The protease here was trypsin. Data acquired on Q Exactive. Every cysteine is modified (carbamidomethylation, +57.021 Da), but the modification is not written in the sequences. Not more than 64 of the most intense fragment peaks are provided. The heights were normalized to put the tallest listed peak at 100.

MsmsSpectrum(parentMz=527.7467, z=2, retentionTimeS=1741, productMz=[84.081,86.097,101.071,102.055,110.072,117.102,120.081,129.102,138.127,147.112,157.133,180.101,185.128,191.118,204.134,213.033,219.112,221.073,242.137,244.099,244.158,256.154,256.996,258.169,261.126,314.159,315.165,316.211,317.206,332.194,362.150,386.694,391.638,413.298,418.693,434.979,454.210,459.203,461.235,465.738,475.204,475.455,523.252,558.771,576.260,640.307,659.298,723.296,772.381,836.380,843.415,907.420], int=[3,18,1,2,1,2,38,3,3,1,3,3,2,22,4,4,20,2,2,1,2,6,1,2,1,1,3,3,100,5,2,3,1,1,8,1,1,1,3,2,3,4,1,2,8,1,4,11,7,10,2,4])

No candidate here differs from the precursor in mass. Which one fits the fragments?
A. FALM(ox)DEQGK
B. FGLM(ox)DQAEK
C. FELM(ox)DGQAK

Option A, FALM(ox)DEQGK. Match counts for b and y ions: 12 for A, 3 for B and 3 for C.

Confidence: 99%
Peak assignments: K-17 immonium (84.081) | L/I immonium (86.097) | Q immonium (101.071) | E immonium (102.055) | F immonium (120.081) | y_1-18 (129.102) | y_1 (147.112) | int(AL-28) (157.133) | int(AL) (185.128) | a_2 (191.118) | y_2 (204.134) | b_2 (219.112) | int(LM(ox)) (261.126) | y_3-17 (315.165) | b_3 (332.194) | y_6^2+ (362.150) | y_7-64^2+ (386.694) | y_7^2+ (418.693) | y_8^2+ (454.210) | y_4 (461.235) | y_5 (576.260) | y_6-64 (659.298) | b_6 (723.296) | y_7-64 (772.381) | y_7 (836.380) | y_8-64 (843.415) | y_8 (907.420)